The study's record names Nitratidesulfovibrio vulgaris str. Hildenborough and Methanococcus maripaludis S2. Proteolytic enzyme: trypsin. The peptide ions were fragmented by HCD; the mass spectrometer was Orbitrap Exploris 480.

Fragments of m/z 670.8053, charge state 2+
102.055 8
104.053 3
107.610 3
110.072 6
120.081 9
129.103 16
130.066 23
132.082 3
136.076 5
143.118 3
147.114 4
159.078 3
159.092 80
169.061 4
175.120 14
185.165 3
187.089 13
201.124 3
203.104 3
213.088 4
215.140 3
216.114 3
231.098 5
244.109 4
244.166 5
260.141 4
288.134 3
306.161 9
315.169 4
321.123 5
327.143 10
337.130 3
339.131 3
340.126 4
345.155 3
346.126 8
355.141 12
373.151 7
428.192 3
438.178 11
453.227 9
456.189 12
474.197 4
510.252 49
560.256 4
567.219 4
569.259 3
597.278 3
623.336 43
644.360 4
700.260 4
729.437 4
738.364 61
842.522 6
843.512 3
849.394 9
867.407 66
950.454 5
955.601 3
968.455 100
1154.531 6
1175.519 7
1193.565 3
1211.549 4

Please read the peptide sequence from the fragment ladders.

The precursor at m/z 670.8053, charge 2+, has a neutral mass of 1339.596 Da.

y fragments, read from the C-terminus, starting with one water and one proton (19.018):
y1 175.120: +156.102 = R
y2 306.161: +131.041 = M
y3 453.227: +147.066 = F
y4 510.252: +57.025 = G
y5 623.336: +113.084 = L/I
y6 738.364: +115.028 = D
y7 867.407: +129.043 = E
y8 968.455: +101.048 = T
y9 1154.531: +186.076 = W
y10 1211.549: +57.018 = G
From the last y ion to the intact peptide (MH+): 129.05 = E

Series: b; read from: N-terminus; start: a proton (1.007):
b? 373.151: +372.144 = a mass that would fit W + W
b? 474.197: +101.046 = T

EGWTEDLGFMR matches; calculated mass 1339.587 Da. These steps cannot tell L from I.

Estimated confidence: 99%
Ions assigned: 102.055 -> a1 | 104.053 -> M immonium | 120.081 -> F immonium | 159.078 -> a2 | 159.092 -> W immonium | 169.061 -> b2-H2O | 175.120 -> y1 | 203.104 -> TE-CO internal | 213.088 -> TE-H2O internal | 216.114 -> GW-CO internal | 231.098 -> TE internal | 244.109 -> GW internal | 260.141 -> WT-CO internal | 288.134 -> WT internal | 306.161 -> y2 | 345.155 -> a3 | 346.126 -> TED internal | 355.141 -> b3-H2O | 373.151 -> b3 | 453.227 -> y3 | 456.189 -> b4-H2O | 474.197 -> b4 | 510.252 -> y4 | 569.259 -> y9-NH3++ | 597.278 -> y10-H2O++ | 623.336 -> y5 | 700.260 -> b6-H2O | 738.364 -> y6 | 849.394 -> y7-H2O | 867.407 -> y7 | 968.455 -> y8 | 1154.531 -> y9 | 1211.549 -> y10